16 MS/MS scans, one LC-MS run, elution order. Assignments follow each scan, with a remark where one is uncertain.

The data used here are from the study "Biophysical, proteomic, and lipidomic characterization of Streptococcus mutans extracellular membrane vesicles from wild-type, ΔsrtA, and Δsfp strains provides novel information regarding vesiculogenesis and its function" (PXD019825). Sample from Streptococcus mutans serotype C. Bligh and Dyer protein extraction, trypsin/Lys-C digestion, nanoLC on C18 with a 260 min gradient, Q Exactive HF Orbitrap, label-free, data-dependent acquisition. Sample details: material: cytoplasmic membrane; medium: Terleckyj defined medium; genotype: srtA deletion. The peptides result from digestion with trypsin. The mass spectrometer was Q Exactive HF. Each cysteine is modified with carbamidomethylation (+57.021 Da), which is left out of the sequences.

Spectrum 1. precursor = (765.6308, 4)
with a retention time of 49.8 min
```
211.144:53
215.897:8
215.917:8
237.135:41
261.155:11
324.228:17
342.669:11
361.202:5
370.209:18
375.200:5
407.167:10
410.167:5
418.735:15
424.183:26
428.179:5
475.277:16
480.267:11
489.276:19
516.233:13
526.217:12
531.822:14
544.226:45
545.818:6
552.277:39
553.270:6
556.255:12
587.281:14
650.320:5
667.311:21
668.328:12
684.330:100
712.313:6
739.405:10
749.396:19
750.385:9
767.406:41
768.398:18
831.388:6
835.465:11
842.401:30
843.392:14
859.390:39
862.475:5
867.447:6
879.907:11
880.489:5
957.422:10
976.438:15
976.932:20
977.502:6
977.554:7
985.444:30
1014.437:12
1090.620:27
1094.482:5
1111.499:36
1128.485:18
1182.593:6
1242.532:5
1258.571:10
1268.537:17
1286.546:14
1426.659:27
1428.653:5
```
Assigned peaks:
684.33: y6
211.14: int. PL
767.41: b7
237.14: b2
552.28: int. PPNDK
1111.50: y11
842.40: y8
1426.66: y14
1090.62: b10
424.18: int. PPND
667.31: y6-NH3
976.93: y19-NH3 2+ iso1
749.40: b7-H2O
489.28: b9 2+
324.23: int. PLL
976.44: y19-NH3 2+
587.28: y5
668.33: b6
1014.44: y10
556.26: y11 2+
480.27: b9-H2O 2+
342.67: y6 2+
261.16: y2
1258.57: y12
739.41: b14-H2O 2+
957.42: y9
750.39: b7-NH3
977.55: b9
545.82: b10 2+
650.32: b6-H2O
1094.48: y11-NH3
428.18: int. PGN[Deamidated]GT
375.20: b7-H2O 2+
Assignment: HVSKDTVPLLPNGHHPAFPGN[Deamidated]GTPPNDKN at M+1 90%

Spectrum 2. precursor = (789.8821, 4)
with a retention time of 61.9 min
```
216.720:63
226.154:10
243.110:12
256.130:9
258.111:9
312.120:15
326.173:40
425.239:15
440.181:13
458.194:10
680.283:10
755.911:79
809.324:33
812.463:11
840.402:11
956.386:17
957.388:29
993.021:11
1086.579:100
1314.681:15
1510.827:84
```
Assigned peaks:
1086.58: y10
1510.83: y14
755.91: y14 2+
326.17: int. PVE
1314.68: y12
312.12: b3-H2O
440.18: b4-H2O
243.11: int. QN
812.46: y15 2+
226.15: int. PK
458.19: b4
258.11: int. EQ
Assignment: EAEQSQNQAGETN[Deamidated]GSIPVEVPKTDLDQAAK at M+1 35% / EAEQSQNQAGETNGSIPVEVPKTDLDQAAK at M+2 10% / EAEQSQN[Deamidated]QAGETNGSIPVEVPKTDLDQAAK at M+1 10%

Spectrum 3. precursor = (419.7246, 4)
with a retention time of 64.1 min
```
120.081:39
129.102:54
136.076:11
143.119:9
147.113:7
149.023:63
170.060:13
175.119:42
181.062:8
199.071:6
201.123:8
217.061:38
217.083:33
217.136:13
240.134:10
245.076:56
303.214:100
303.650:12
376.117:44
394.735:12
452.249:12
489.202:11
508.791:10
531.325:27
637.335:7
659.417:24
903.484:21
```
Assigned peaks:
303.21: y2
245.08: b2
376.12: b3
175.12: y1
217.08: a2
531.33: y4
659.42: y5
903.48: y7
394.74: y6 2+
452.25: y7 2+
489.20: b4
508.79: y8 2+
Assignment: DEMIAVLDEKLDKR at M+1 99%

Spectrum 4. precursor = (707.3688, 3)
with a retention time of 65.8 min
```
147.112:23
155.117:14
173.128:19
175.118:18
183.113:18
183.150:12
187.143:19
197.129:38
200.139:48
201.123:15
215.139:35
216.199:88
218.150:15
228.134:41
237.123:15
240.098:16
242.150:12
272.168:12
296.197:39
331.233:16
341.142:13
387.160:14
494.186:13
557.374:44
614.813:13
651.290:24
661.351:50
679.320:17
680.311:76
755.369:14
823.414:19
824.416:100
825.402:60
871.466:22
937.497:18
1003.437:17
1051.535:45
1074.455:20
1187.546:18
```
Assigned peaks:
824.42: y7
825.40: b8-NH3
661.35: y6
200.14: y2-H2O
1051.54: y9
228.13: int. VQ
296.20: b3-H2O
197.13: b2-H2O
215.14: b2
147.11: y1
187.14: a2
937.50: y8
331.23: y3
218.15: y2
201.12: y2-NH3
387.16: int. NTGN
494.19: int. YN[Deamidated]SQ
242.15: int. QI
Assignment: ITVQQNTGNLNIYN[Deamidated]SQIAK 55% / ITVQQNTGNLNIYNSQ[Deamidated]IAK 30%

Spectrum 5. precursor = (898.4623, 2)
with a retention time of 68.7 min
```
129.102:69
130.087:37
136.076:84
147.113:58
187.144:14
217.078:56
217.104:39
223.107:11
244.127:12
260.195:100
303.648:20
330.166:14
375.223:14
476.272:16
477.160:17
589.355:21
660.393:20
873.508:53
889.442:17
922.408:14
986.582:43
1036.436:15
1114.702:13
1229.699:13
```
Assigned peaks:
260.20: y2
136.08: imm. Y
129.10: y1-H2O
147.11: y1
217.08: b2
873.51: y8
986.58: y9
130.09: y1-NH3
589.36: y5
660.39: y6
477.16: b4-H2O
889.44: p-NH3 2+
476.27: y4
922.41: b8
375.22: y3
330.17: int. LTD
1229.70: y11
1114.70: y10
244.13: int. DK
Assignment: ESYDADKLNVALTDIK at M+1 99%

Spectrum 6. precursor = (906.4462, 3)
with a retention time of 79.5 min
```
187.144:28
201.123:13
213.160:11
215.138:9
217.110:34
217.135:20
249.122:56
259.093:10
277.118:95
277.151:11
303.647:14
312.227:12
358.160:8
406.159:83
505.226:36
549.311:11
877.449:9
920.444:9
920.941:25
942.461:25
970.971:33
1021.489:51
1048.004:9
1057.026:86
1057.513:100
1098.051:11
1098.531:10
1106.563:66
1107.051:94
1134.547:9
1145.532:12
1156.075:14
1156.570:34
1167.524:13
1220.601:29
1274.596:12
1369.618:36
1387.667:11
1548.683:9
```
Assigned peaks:
1057.51: y8
277.12: b2
1057.03: y19 2+
406.16: b3
1106.56: y20 2+
249.12: a2
1021.49: y18 2+
505.23: b4
1369.62: y12
1156.57: y21 2+ iso1
970.97: y17 2+
1220.60: y22 2+
920.94: y16 2+ iso1
942.46: y7
1156.08: y21 2+
201.12: int. SL
549.31: y4
1098.05: y20-NH3 2+
259.09: int. EE
1048.00: y19-H2O 2+
920.44: y16 2+
358.16: int. EEV
Assignment: FEEVVATTSLNRPGASDYTENFIR at M+1 90%

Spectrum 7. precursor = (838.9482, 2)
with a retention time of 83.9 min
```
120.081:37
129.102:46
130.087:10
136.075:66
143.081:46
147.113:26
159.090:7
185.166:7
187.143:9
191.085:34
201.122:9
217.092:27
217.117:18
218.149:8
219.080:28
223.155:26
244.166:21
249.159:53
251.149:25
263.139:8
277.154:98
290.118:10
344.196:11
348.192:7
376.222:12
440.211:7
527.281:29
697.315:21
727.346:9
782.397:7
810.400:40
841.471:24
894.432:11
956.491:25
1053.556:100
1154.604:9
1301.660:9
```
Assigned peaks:
1053.56: y10
277.15: b2
136.08: imm. Y
249.16: a2
129.10: y1-H2O
120.08: imm. F
527.28: y10 2+
147.11: y1
956.49: y9
841.47: y8
244.17: y2
376.22: b3
130.09: y1-NH3
1301.66: y12
1154.60: y11
263.14: int. YV
348.19: int. VFT
782.40: y14 2+
440.21: int. PN[Deamidated]GAV
Assignment: IYVFTPN[Deamidated]GAVQELPK 98%

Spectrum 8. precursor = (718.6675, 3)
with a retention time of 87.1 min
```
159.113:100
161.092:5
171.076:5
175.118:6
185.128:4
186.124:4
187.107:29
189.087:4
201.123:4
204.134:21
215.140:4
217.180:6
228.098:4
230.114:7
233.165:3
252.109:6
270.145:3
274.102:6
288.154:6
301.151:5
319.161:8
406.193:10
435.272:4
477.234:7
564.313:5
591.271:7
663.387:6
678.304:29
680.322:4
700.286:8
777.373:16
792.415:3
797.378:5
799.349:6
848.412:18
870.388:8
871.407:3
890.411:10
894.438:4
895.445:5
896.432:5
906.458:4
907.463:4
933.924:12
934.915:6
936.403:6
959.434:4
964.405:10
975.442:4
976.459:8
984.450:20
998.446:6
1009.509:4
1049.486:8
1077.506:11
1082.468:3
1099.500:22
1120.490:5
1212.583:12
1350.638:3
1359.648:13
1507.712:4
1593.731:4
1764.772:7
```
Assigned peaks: none made
Assignment: no confident match

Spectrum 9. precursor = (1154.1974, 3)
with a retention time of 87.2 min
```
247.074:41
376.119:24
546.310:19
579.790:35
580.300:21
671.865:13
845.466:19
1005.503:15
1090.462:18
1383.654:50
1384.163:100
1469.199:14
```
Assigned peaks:
1384.16: y25 2+ iso1
1383.65: y25 2+
247.07: b2
579.79: y10 2+
376.12: b3
546.31: y4
845.47: y7
1005.50: y18 2+
1469.20: y27 2+
671.87: y12 2+
Assignment: MDEFGNPTTEVNDKGGYFDLAPTDLADNTRR at M+1 85%

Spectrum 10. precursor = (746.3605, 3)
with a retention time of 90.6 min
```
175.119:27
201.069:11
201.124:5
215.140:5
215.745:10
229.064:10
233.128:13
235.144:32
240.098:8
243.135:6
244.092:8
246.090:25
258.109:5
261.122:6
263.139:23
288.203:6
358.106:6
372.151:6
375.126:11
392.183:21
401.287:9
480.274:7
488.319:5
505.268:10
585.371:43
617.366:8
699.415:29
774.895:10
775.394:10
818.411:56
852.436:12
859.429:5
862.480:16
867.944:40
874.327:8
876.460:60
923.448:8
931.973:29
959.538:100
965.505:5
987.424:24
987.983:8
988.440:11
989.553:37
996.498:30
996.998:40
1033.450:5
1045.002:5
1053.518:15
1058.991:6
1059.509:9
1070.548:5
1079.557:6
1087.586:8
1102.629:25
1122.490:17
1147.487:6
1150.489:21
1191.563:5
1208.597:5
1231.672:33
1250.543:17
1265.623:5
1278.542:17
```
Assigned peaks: none made
Assignment: none found

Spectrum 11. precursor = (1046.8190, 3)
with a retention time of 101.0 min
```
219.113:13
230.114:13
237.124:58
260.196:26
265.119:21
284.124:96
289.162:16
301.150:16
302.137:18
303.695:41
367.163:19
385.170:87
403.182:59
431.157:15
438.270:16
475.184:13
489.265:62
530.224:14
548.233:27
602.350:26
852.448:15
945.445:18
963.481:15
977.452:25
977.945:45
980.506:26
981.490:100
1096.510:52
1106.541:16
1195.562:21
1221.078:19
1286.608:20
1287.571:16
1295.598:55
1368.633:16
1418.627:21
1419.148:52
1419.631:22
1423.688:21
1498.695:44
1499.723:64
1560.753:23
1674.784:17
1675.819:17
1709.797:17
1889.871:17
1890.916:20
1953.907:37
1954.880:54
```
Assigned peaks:
284.12: b3-H2O
385.17: b4-H2O
489.27: y4
403.18: b4
1295.60: y11
548.23: b5-H2O
260.20: y2
980.51: y8
602.35: y5
1560.75: y13
1423.69: y12
1286.61: y21 2+
1221.08: y20 2+
302.14: b3
1674.78: y14
963.48: y8-NH3
852.45: y7
475.18: int. MDDI
Assignment: DSVTYMDDIFYLNHKAEDQSYINDLK at M+1 85% / DSVTYMDDIFYLN[Deamidated]HKAEDQSYINDLK 10%

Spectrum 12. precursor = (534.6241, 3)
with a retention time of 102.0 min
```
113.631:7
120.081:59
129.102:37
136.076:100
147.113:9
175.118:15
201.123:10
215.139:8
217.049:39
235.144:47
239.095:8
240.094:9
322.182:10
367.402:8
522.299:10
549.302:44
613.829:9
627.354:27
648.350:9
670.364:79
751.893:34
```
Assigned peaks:
136.08: imm. Y
670.36: y11 2+
120.08: imm. F
235.14: a2
549.30: y9 2+
751.89: y12 2+
175.12: y1
201.12: int. VT
522.30: y4
613.83: y10 2+
215.14: int. IT
Assignment: VYIEPITIEFVTR, carrying a sodium ion in place of a proton (+21.982 Da) at an undetermined site 90%

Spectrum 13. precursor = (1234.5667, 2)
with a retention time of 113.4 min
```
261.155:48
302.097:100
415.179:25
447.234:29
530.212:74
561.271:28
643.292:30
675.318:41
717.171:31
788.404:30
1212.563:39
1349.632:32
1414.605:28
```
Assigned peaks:
302.10: b3
530.21: b5
261.16: y2
675.32: y5
1212.56: y9
1349.63: y10
788.40: y6
643.29: b6
447.23: y3
561.27: y4
415.18: b4
Assignment: N[Deamidated]GEIDINSFQHYNFLNNWNK 98%

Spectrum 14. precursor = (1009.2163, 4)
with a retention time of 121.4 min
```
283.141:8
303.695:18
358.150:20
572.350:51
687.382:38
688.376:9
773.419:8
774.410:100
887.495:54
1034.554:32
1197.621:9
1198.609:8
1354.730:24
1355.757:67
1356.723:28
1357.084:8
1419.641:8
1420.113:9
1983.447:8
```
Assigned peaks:
774.41: y7
887.50: y8
572.35: y5
687.38: y6
1034.55: y9
358.15: b3
1197.62: y10
Assignment: GNWYYFDNNGHMVYGLQHLNGEVQYFLSN[Deamidated]GVQLR 60%

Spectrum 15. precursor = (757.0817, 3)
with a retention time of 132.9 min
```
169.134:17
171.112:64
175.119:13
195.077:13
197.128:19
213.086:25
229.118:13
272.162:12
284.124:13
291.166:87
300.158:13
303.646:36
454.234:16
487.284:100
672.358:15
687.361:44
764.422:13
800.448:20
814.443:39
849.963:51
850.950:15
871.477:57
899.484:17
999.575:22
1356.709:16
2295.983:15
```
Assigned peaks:
487.28: y5
291.17: y3
171.11: b2
871.48: y9
849.96: y17 2+
687.36: y7
814.44: b9
999.58: y10
800.45: y8
197.13: int. PV
899.48: y18 2+
169.13: int. PV-CO
454.23: b5-H2O
1356.71: y13
300.16: b3
272.16: a3
Assignment: GIETAVATAVDELKAIAQ[Deamidated]PVSGK 98%

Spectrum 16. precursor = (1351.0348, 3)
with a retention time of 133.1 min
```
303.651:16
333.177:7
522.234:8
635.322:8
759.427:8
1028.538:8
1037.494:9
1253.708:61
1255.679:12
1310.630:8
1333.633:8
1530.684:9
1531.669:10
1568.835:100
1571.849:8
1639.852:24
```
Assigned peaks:
1568.84: y15
1253.71: y12
1639.85: y16
1037.49: b10-H2O
759.43: y7
333.18: y3
Assignment: SVTSGESFFITQAVSNASDGKLALAPSMPGQVIALELGEK at M+1 55%